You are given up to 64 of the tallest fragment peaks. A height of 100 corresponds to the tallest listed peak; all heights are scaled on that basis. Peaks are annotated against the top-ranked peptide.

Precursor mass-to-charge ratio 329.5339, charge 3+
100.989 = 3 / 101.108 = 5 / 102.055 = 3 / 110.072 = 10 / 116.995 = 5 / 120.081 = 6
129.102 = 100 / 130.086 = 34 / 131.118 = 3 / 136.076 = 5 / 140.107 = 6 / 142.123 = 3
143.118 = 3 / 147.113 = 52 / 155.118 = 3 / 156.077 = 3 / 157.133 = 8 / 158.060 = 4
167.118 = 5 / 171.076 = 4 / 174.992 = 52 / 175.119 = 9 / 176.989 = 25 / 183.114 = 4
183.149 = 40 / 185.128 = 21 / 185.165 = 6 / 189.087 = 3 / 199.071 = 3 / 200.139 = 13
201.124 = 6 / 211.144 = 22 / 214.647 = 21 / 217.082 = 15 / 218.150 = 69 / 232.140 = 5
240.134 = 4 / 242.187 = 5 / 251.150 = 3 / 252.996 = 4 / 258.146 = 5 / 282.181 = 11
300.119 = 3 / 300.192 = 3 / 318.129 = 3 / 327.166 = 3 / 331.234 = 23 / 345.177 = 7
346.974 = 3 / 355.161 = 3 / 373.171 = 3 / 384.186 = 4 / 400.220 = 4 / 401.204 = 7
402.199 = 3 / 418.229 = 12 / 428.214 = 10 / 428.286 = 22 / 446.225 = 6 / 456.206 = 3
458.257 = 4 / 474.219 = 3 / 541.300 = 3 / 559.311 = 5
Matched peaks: 147.113 (y1), 218.150 (y2), 331.234 (y3), 428.286 (y4), 214.647 (y4++), 242.187 (b2), 458.257 (b4), 559.311 (b5), 129.102 (y1-H2O), 130.086 (y1-NH3), 200.139 (y2-H2O), 201.124 (y2-NH3), 541.300 (b5-H2O), 282.181 (internal PIA), 300.119 (internal TDT-H2O), 318.129 (internal TDT), 327.166 (internal KTD-H2O), 345.177 (internal KTD), 446.225 (internal KTDT), 101.108 (imm. K)
Best match: IKTDTPIAK
Certainty: 99%
PTMs: none; Formula: C44H79N11O14; Calculated monoisotopic mass: 985.5808 Da; Mass error: -0.9 ppm; Explained intensity: 53%; Precursor neutral mass: 985.580 Da; Residues whose order the peaks leave open: I1-K2, T3-D4

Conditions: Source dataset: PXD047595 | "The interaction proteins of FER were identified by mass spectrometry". Organism: Arabidopsis thaliana. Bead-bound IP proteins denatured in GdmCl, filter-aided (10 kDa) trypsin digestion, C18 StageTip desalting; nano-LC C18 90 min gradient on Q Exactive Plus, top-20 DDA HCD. Sample conditions: genotype: FER-GFP transgenic; treatment: FER-GFP pull-down. The protein sample was treated with trypsin for digestion. Precursors were fragmented using HCD; instrument: Q Exactive Plus.